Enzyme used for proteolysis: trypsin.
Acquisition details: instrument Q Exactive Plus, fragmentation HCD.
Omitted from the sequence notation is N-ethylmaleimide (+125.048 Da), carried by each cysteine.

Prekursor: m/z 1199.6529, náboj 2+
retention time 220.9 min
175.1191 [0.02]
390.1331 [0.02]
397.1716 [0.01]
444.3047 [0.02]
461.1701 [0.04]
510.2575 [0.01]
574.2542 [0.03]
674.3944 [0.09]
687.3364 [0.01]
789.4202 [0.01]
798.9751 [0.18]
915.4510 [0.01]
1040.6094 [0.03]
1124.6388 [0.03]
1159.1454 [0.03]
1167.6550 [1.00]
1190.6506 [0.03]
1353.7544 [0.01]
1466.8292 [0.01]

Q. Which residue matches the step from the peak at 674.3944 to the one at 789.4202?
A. Peak-to-peak difference 115.0258; matches aspartate (D), residue mass 115.0269.

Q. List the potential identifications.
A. (ac)-M(ox)EAAILDIINGILAIDTERIR
Chance of being right: 0.99
Also possible: none close

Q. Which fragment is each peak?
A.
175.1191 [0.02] y1
390.1331 [0.02] b3
397.1716 [0.01] b4-CH4SO
444.3047 [0.02] y3
461.1701 [0.04] b4
510.2575 [0.01] b5-CH4SO
574.2542 [0.03] b5
674.3944 [0.09] y5
687.3364 [0.01] b6
789.4202 [0.01] y6
798.9751 [0.18] y14(2+)
915.4510 [0.01] b8
1040.6094 [0.03] y19(2+)
1124.6388 [0.03] unknown
1159.1454 [0.03] unknown
1167.6550 [1.00] prec-CH4SO(2+)
1190.6506 [0.03] prec-H2O(2+)
1353.7544 [0.01] y12-NH3
1466.8292 [0.01] y13-NH3